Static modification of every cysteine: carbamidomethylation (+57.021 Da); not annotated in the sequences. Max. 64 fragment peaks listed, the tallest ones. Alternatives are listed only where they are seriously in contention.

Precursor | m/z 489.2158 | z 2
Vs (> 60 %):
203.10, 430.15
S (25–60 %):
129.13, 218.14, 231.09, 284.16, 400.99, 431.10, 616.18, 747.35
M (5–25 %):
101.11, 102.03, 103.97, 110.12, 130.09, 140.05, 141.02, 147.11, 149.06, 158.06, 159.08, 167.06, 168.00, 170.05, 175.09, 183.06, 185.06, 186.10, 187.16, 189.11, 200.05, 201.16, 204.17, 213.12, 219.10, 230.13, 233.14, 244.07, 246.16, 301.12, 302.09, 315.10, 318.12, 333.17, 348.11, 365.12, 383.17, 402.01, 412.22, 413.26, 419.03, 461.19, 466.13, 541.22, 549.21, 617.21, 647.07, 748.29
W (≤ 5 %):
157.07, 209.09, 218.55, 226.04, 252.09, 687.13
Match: TEMGEPDAK
Probability correct: 0.99
Modifications: none
Chemical formula: C39H64N10O17S
Mass error: -0.1 ppm
Matched intensity: 57%
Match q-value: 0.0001
Taxon: Escherichia coli
Measured neutral mass: 976.417 Da
Fragment annotation: 103.97 = Imm-M, 129.13 = y1-H2O, 147.11 = y1, 200.05 = y2-H2O, 203.10 = a2, 213.12 = b2-H2O, 218.14 = y2, 231.09 = b2, 315.10 = y3-H2O, 333.17 = y3, 412.22 = y4-H2O, 419.03 = b4, 430.15 = y4, 431.10 = y4 13C, 541.22 = y5-H2O, 616.18 = y6, 617.21 = y6 13C, 747.35 = y7, 748.29 = y7 13C

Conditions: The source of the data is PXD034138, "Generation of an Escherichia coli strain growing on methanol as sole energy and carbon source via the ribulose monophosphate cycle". The sample derives from Escherichia coli. Sample details: material: cells. The proteins underwent trypsin digestion. Tandem mass spectra were obtained on Orbitrap Fusion Lumos. Fragment tolerance: 0.5 m/z.